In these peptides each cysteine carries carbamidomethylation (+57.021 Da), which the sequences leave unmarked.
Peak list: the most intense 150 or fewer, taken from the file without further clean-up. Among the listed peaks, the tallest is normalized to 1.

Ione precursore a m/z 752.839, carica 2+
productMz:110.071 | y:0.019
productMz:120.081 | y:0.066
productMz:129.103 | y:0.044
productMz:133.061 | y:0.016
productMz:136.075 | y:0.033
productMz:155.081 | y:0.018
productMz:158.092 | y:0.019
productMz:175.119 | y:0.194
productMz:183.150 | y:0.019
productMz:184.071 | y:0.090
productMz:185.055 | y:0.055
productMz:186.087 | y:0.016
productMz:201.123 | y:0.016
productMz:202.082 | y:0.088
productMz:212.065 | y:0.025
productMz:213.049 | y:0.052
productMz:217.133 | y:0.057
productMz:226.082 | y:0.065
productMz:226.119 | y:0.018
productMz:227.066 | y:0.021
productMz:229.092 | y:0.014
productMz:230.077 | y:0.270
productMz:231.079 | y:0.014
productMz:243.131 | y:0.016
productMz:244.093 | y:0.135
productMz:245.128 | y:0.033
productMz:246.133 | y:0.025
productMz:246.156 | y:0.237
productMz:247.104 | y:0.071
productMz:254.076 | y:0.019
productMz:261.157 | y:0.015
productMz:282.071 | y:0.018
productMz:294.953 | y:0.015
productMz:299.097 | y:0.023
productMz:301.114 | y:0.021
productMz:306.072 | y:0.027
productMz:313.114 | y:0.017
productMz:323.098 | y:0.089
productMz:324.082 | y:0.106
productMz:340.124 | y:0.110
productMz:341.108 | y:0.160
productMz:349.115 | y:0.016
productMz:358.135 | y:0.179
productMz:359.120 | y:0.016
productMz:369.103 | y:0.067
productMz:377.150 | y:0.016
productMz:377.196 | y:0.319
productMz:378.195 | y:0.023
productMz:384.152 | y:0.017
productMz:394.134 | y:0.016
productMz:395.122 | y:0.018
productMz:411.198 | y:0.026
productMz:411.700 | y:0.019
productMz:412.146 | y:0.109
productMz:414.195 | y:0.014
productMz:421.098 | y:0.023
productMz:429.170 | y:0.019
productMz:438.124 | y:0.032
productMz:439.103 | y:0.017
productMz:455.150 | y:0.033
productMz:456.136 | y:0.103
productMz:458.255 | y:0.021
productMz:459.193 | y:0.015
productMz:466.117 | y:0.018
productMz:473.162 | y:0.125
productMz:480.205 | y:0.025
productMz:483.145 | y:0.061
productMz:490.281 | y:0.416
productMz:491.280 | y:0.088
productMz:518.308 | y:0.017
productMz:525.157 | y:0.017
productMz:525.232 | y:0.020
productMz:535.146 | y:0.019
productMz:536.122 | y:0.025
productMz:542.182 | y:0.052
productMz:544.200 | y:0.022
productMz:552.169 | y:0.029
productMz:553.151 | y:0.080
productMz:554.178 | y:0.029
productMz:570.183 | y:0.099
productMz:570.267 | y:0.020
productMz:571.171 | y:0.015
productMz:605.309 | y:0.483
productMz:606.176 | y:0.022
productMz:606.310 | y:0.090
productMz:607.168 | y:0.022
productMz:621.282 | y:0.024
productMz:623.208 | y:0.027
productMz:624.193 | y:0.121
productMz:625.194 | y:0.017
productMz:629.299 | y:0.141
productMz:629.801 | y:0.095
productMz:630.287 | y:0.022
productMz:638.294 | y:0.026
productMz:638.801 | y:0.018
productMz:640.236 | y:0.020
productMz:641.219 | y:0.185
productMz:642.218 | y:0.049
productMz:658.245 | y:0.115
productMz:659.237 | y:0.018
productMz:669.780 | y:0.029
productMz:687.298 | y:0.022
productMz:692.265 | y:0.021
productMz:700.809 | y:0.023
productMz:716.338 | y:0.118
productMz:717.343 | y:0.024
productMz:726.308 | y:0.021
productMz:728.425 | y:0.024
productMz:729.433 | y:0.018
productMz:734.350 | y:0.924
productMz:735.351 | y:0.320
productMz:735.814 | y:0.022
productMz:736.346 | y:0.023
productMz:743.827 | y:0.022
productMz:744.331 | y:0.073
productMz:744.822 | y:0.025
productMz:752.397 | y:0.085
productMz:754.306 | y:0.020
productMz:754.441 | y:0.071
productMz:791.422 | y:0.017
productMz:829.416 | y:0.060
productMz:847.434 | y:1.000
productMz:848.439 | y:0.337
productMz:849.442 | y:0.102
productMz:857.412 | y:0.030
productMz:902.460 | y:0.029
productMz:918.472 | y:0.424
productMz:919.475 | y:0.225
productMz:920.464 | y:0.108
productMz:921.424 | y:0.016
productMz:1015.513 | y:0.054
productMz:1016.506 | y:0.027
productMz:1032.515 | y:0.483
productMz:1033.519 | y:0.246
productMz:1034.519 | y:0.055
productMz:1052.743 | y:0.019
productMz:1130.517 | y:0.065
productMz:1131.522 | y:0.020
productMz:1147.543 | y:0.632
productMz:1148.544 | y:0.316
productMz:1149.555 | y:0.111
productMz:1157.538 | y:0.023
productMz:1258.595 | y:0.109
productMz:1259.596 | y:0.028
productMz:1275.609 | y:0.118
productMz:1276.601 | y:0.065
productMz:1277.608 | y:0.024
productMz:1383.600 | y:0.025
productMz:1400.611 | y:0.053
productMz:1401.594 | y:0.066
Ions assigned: {"158.092": "y1-NH3", "175.119": "y1", "186.087": "int. NA", "202.082": "a2", "212.065": "b2-H2O", "213.049": "b2-NH3", "230.077": "b2", "231.079": "b2 isotope", "244.093": "int. DQ", "246.156": "y2", "301.114": "int. DNA", "340.124": "b3-H2O", "341.108": "b3-NH3", "358.135": "b3", "359.120": "int. DQD", "377.196": "y3", "429.170": "int. QDNA", "455.150": "b4-H2O", "456.136": "b4-NH3", "473.162": "b4", "490.281": "y4", "491.280": "y4 isotope", "570.183": "b5-NH3", "605.309": "y5", "606.310": "y5 isotope", "629.299": "y11-H2O(2+)", "629.801": "y11-H2O(2+) isotope", "640.236": "b6-H2O", "641.219": "b6-NH3", "642.218": "b6-NH3 isotope", "658.245": "b6", "687.298": "y12-NH3(2+)", "716.338": "y6-H2O", "717.343": "y6-H2O isotope", "734.350": "y6", "735.351": "y6 isotope", "743.827": "parent-H2O(2+)", "744.331": "parent-NH3(2+)", "829.416": "y7-H2O", "847.434": "y7", "848.439": "y7 isotope", "849.442": "y7 2nd isotope", "918.472": "y8", "919.475": "y8 isotope", "1032.515": "y9", "1033.519": "y9 isotope", "1034.519": "y9 2nd isotope", "1130.517": "y10-NH3", "1131.522": "y10-NH3 isotope", "1147.543": "y10", "1148.544": "y10 isotope", "1149.555": "y10 2nd isotope", "1275.609": "y11", "1276.601": "y11 isotope", "1277.608": "y11 2nd isotope"}
Top candidate: NDQDNALEDLMAR
How sure: secure, 99%
Mods: none
Molecular formula: C59H97N19O25S
Protein: Ubiquitin-associated protein 1 (UBAP1, Q9NZ09)
Taxon: Homo sapiens
Observed mass: 1503.663 Da
Order taken from the database: N1-D2

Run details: Origin (species): Homo sapiens. Method used for fragmentation: HCD.